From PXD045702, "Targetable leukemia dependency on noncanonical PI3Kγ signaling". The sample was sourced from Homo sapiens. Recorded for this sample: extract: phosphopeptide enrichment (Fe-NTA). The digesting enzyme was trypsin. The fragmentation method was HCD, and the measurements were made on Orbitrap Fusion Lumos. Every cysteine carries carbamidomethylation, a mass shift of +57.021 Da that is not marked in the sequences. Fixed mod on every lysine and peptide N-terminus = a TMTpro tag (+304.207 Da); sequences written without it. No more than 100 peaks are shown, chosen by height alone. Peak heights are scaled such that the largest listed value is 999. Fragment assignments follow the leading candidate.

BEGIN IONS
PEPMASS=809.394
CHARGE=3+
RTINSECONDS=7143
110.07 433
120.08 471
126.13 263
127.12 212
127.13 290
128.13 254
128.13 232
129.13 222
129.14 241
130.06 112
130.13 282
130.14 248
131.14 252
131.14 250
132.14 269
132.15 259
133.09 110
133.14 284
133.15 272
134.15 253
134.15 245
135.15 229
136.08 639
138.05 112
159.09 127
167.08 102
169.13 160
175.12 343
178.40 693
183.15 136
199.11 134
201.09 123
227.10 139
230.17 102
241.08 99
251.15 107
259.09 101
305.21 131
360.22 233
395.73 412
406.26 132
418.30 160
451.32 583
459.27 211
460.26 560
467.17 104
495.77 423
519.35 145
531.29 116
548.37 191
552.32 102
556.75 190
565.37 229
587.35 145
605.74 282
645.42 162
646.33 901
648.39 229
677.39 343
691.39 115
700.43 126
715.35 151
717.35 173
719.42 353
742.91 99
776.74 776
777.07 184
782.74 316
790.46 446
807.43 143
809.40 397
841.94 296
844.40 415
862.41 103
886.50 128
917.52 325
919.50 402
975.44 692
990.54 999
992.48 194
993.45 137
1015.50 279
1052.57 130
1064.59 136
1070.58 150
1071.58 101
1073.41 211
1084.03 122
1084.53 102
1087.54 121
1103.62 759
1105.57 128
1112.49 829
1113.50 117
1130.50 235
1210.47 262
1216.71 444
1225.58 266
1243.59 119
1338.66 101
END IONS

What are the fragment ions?
y1 +R at 175.12; y5 at 646.33; y8 +MES(ph) at 1073.41; y9 +H at 1210.47; y9++ at 605.74; b1 +T at 406.26; b2 +I at 519.35; b3 +E at 648.39; b4 +A at 719.42; b5 +A at 790.46; b6 +E at 919.50; b7 +A at 990.54; b8 +L at 1103.62; b9 +L at 1216.71; b10++ +H at 677.39; b11++ +M at 742.91; b12++ +E at 807.43; y6-H3PO4 at 715.35; y7-H3PO4 at 844.40; y8-H3PO4 at 975.44; y9-H3PO4 at 1112.49; y9-H3PO4++ at 556.75; y10-H3PO4 at 1225.58; y11-H3PO4 at 1338.66; b13-H3PO4++ at 841.94; precursor-H3PO4+++ at 776.74; precursor+++ at 809.40; int PT at 199.11; int EA at 201.09; int LH at 251.15; imm(H) at 110.07; tag ion at 305.21; reporter at 126.13; reporter at 127.12; reporter at 127.13; reporter at 128.13; reporter at 128.13; reporter at 129.13; reporter at 129.14; reporter at 130.13; reporter at 130.14; reporter at 131.14; reporter at 131.14; reporter at 132.14; reporter at 132.15; reporter at 133.14; reporter at 133.15; reporter at 134.15; reporter at 134.15; reporter at 135.15; precursor-H3PO4+++ M+1 at 777.07; y9-H3PO4 M+1 at 1113.50

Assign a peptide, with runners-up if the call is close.
TIEAAEALLHMES(ph)PTCLR - 0.99

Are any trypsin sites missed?
Zero.

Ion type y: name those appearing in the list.
y1, y5, y8 and y9.

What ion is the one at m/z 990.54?
The ion observed at m/z 990.54 is b7. It represents the first 7 residues (TIEAAEA), charge 1+.